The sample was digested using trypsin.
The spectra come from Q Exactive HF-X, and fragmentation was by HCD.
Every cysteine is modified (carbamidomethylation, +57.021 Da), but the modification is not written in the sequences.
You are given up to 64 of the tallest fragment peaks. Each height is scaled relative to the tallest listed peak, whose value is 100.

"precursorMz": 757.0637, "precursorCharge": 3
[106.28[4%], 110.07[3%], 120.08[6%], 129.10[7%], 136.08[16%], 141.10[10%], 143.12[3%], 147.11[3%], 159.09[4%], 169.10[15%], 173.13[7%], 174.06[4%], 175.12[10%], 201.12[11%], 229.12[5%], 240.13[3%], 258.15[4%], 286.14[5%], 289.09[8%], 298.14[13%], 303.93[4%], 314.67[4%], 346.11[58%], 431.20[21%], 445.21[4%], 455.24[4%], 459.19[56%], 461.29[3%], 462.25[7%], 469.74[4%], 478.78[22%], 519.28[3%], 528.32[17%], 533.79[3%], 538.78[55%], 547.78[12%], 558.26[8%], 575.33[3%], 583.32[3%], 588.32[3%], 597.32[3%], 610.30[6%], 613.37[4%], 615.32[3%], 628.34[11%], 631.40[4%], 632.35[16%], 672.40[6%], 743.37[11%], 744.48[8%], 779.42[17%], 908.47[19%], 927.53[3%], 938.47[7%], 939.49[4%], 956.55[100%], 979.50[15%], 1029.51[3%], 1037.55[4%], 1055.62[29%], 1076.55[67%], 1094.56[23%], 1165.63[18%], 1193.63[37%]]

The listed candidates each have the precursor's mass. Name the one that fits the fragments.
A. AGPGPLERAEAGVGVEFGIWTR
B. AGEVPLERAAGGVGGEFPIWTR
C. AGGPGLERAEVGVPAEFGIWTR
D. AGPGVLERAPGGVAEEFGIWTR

C. Matched ions (b and y): 6 for A, 5 for B, 16 for C and 6 for D.

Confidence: very high, 99%
Assignments: y1 at 175.12; y3 at 462.25; y4 at 575.33; y5 at 632.35; y6 at 779.42; y7 at 908.47; y8 at 979.50; y9 at 1076.55; y9(2+) at 538.78; y10(2+) at 588.32; b10 at 938.47; b10(2+) at 469.74; b12 at 1094.56; b12(2+) at 547.78; b13 at 1193.63; b13(2+) at 597.32; a13 at 1165.63; EVG internal at 286.14; PAE internal at 298.14; PAEF internal at 445.21; PAEFGI internal at 615.32; immonium F at 120.08; immonium W at 159.09